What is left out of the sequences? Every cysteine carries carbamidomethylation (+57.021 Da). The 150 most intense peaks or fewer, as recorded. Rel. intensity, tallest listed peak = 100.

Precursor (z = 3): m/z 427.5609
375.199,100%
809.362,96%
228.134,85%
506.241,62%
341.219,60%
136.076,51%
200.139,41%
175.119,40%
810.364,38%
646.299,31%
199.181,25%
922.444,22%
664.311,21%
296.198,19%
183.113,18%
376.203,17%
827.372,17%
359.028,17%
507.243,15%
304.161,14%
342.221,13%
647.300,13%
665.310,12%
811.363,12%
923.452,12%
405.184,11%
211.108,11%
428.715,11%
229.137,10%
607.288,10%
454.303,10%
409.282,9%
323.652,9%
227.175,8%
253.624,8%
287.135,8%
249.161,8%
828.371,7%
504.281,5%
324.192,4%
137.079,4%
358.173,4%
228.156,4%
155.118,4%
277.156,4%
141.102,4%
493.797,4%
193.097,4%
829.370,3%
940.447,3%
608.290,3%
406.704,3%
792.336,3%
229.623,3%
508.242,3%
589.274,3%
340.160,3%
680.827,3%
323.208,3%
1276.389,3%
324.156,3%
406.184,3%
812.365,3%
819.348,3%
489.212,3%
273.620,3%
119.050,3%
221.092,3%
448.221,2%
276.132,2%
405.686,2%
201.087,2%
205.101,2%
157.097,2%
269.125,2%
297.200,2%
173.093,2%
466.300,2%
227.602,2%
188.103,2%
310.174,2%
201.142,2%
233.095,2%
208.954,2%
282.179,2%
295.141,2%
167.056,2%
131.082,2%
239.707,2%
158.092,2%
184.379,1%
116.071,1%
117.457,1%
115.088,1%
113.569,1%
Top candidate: INLIYGTMAER [confident]
Molecular formula: C56H93N15O17S; Precursor error: +1.1 ppm; Intensity explained: 86%; Cleavages seen: 9 of 10; Organism: Homo sapiens
What each peak is: y1 at 175.119; y2 at 304.161; y3 at 375.199; y3(2+) at 188.103; y4 at 506.241; y4(2+) at 253.624; y5 at 607.288; y6 at 664.311; y7 at 827.372; b2 at 228.134; b3 at 341.219; b4 at 454.303; y1-NH3 at 158.092; y2-NH3 at 287.135; y3-NH3 at 358.173; y4-NH3 at 489.212; y5-H2O at 589.274; y5-H2O(2+) at 295.141; y6-H2O at 646.299; y6-H2O(2+) at 323.652; y7-H2O at 809.362; y7-H2O(2+) at 405.184; y8-H2O at 922.444; b2-NH3 at 211.108; b3-H2O at 323.208; b3-NH3 at 324.192; a2 at 200.139; int(AE-CO) at 173.093; int(YG-CO) at 193.097; int(LI-CO) at 199.181; int(AE) at 201.087; int(TM-CO) at 205.101; int(YG) at 221.092; int(LI) at 227.175; int(TM) at 233.095; int(IY-CO) at 249.161; int(IY) at 277.156; int(NLIY) at 504.281; imm Y at 136.076; imm Y M+1 at 137.079; a2 M+1 at 201.142; b2 M+1 at 229.137; y6-H2O(2+) M+1 at 324.156; b3 M+1 at 342.221; y3 M+1 at 376.203; y7-H2O(2+) M+1 at 405.686; y4 M+1 at 507.243; y4 M+2 at 508.242; y5 M+1 at 608.290; y6-H2O M+1 at 647.300; y6 M+1 at 665.310; y7-H2O M+1 at 810.364; y7-H2O M+2 at 811.363; y7-H2O M+3 at 812.365; y7 M+1 at 828.371; y7 M+2 at 829.370; y8-H2O M+1 at 923.452

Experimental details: Species of origin: Homo sapiens. The peptides result from digestion with trypsin. Method used for fragmentation: HCD.